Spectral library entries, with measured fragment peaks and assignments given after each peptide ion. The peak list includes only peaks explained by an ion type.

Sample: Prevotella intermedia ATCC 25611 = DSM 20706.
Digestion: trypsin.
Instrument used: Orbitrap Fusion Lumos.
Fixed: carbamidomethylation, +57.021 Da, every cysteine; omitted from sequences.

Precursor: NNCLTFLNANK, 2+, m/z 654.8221
```
mass = 129.102; h = 18; label = y1-H2O
mass = 133.043; h = 17; label = imm(C(cam))
mass = 147.113; h = 10; label = y1
mass = 201.098; h = 7; label = a2
mass = 212.066; h = 31; label = b2-NH3
mass = 215.139; h = 6; label = int. LT
mass = 229.093; h = 39; label = b2
mass = 261.156; h = 23; label = y2
mass = 275.081; h = 8; label = int. NC
mass = 332.193; h = 16; label = y3
mass = 372.097; h = 20; label = b3-NH3
mass = 375.168; h = 7; label = int. CLT
mass = 389.124; h = 41; label = b3
mass = 429.209; h = 7; label = y4-NH3
mass = 446.236; h = 38; label = y4
mass = 532.269; h = 5; label = y9-NH3++
mass = 559.320; h = 36; label = y5
mass = 706.388; h = 48; label = y6
mass = 790.415; h = 5; label = y7-NH3
mass = 807.436; h = 100; label = y7
mass = 920.519; h = 50; label = y8
mass = 1080.550; h = 38; label = y9
```
Match confidence: near certain

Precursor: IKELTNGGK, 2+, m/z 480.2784
```
mass = 84.080; h = 10; label = imm(K-NH3)
mass = 86.096; h = 16; label = imm(L/I)
mass = 129.102; h = 100; label = y1-H2O
mass = 130.085; h = 2; label = y1-NH3
mass = 147.113; h = 5; label = y1
mass = 242.186; h = 9; label = b2
mass = 261.155; h = 6; label = y3
mass = 371.229; h = 7; label = b3
mass = 375.198; h = 7; label = y4
mass = 415.225; h = 10; label = y8-NH3++
mass = 423.737; h = 44; label = y8++
mass = 476.245; h = 13; label = y5
mass = 589.329; h = 17; label = y6
mass = 700.360; h = 10; label = y7-H2O
mass = 718.372; h = 60; label = y7
mass = 846.465; h = 13; label = y8
```
Match confidence: near certain

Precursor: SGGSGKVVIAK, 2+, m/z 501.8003
```
mass = 84.080; h = 26; label = imm(K-NH3)
mass = 86.096; h = 26; label = imm(L/I)
mass = 101.107; h = 6; label = imm(K)
mass = 129.102; h = 100; label = y1-H2O
mass = 130.086; h = 20; label = y1-NH3
mass = 145.060; h = 13; label = b2
mass = 147.113; h = 42; label = y1
mass = 218.150; h = 26; label = y2
mass = 331.234; h = 8; label = y3
mass = 401.263; h = 8; label = y8++
mass = 429.773; h = 14; label = y9++
mass = 458.286; h = 18; label = y10++
mass = 492.794; h = 7; label = precursor-H2O++
mass = 529.370; h = 7; label = y5
mass = 573.302; h = 7; label = b7
mass = 672.367; h = 18; label = b8
mass = 714.488; h = 7; label = y7
mass = 785.450; h = 10; label = b9
mass = 856.487; h = 8; label = b10
```
Match confidence: near certain

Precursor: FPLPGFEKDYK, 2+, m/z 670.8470
```
mass = 120.080; h = 30; label = imm(F)
mass = 129.102; h = 29; label = y1-H2O
mass = 130.086; h = 10; label = y1-NH3
mass = 136.075; h = 47; label = imm(Y)
mass = 147.112; h = 25; label = y1
mass = 183.148; h = 15; label = int. PL-CO
mass = 211.143; h = 13; label = int. PL
mass = 217.133; h = 37; label = a2
mass = 245.128; h = 70; label = b2
mass = 310.175; h = 61; label = y2
mass = 358.211; h = 14; label = b3
mass = 425.202; h = 13; label = y3
mass = 431.191; h = 19; label = int. PGFE
mass = 492.244; h = 28; label = y8++
mass = 553.297; h = 8; label = y4
mass = 559.287; h = 25; label = int. PGFEK
mass = 674.313; h = 46; label = int. PGFEKD
mass = 886.429; h = 9; label = y7
mass = 965.469; h = 12; label = y8-H2O
mass = 983.480; h = 100; label = y8
mass = 1031.515; h = 25; label = b9
mass = 1096.562; h = 16; label = y9
```
Match confidence: near certain